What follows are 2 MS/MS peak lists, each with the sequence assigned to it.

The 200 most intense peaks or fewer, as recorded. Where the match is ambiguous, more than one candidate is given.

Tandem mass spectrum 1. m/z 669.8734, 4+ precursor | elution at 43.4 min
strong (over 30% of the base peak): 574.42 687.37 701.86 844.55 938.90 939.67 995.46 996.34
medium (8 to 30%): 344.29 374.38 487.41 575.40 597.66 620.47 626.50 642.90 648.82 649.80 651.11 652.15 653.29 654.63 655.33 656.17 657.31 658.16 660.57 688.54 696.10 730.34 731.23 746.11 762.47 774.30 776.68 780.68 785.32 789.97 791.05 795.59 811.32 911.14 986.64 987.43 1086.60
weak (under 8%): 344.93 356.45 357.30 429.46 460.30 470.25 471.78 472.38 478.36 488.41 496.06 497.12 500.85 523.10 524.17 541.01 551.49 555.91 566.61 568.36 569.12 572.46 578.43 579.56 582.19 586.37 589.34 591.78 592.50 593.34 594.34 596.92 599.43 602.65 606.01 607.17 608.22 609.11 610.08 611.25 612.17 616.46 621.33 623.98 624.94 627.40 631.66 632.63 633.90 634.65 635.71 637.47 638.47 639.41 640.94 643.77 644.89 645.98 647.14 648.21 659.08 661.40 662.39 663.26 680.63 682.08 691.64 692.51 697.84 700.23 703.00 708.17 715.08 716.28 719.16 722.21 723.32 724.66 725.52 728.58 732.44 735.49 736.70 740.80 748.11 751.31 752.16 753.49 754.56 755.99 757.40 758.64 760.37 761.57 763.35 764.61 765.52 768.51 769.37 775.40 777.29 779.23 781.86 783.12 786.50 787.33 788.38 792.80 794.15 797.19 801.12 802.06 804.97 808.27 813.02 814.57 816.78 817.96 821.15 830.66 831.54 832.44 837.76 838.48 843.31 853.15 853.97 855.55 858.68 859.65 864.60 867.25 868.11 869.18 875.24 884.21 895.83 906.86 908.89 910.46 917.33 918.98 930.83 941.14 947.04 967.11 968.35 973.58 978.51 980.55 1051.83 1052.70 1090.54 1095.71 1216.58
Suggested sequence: NIC(cam)KVVEVGSKIYVDDGLISLQVK
Posterior probability: 0.99
Calculated mass: 2675.4568 Da
Error: +2.9 ppm
Matched intensity: 31%
Bond coverage: 8 of 23
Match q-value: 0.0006
From protein: Pyruvate kinase PKM (Pkm, P52480)
Measured neutral mass: 2675.464 Da
Order not fixed by the main ion series: N1-S10, K11-Y13, D15-G17, Q22-K24
Matched peaks:
  344.29 y6 2+
  374.38 y3
  487.41 y4
  488.41 y4 M+1
  574.42 y5
  575.40 y5 M+1
  626.50 b17 3+
  655.33 y18 3+ or b12-H2O 2+
  687.37 y6
  688.54 y6 M+1
  701.86 b19 3+
  746.11 b13 2+
  795.59 b14 2+
  811.32 b22 3+ or y22-H2O 3+
  938.90 b17 2+
  986.64 b18-H2O 2+
  995.46 b18 2+
  1086.60 b10

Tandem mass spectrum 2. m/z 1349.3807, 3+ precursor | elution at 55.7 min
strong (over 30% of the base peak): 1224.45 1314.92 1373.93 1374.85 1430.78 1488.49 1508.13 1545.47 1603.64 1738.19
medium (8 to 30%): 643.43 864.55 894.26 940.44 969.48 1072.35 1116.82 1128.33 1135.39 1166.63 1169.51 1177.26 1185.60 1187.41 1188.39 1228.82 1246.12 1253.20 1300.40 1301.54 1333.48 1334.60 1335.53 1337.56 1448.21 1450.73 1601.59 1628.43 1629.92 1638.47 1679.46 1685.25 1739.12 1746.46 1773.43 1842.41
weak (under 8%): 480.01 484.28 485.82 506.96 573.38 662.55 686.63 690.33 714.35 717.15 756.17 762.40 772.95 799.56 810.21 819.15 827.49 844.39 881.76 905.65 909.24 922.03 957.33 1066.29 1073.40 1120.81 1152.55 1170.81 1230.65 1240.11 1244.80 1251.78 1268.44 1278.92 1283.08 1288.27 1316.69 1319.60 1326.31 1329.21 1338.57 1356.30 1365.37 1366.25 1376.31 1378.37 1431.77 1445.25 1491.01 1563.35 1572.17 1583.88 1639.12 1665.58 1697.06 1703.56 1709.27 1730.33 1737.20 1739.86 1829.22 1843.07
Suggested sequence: QFLLAAEAIDDIPFGITSNSGVFSKYQLDKDGVVLFK
Posterior probability: 0.90
Calculated mass: 4045.1088 Da
Error: +2.8 ppm
Matched intensity: 21%
Bond coverage: 9 of 36
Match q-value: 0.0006
From protein: Protein disulfide-isomerase (P4hb, P09103)
Measured neutral mass: 4045.120 Da
Order not fixed by the main ion series: Q1-A5, A6-A8, P13-I16, T17-V22, F23-D29, K30-D31, G32-K37
Matched peaks:
  484.28 b4-H2O
  573.38 b5
  662.55 y6
  827.49 b8-NH3
  844.39 b8
  894.26 y15 2+
  905.65 y8
  940.44 b9-NH3
  1166.63 y21 2+
  1169.51 b11-H2O
  1187.41 b11
  1373.93 y25 2+
  1448.21 b27-H2O 2+
  1545.47 y28 2+
  1583.88 b15-H2O
  1601.59 b15 or y29 2+
  1628.43 y30-H2O 2+

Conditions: Sample species: Mus musculus. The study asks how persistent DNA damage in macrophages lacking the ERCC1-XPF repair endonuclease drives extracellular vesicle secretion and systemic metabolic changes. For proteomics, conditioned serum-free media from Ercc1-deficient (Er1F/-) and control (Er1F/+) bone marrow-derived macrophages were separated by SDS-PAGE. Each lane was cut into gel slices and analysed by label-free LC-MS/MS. Experimental condition: run type: fraction series; material: bone marrow-derived macrophage conditioned medium; medium: serum-free medium; time: 24 hours culture; extract: SDS-PAGE gel slices, in-gel trypsin digest. Digestion enzyme: trypsin. The mass spectrometer was LTQ Orbitrap. Fragment tolerance: 0.5 m/z.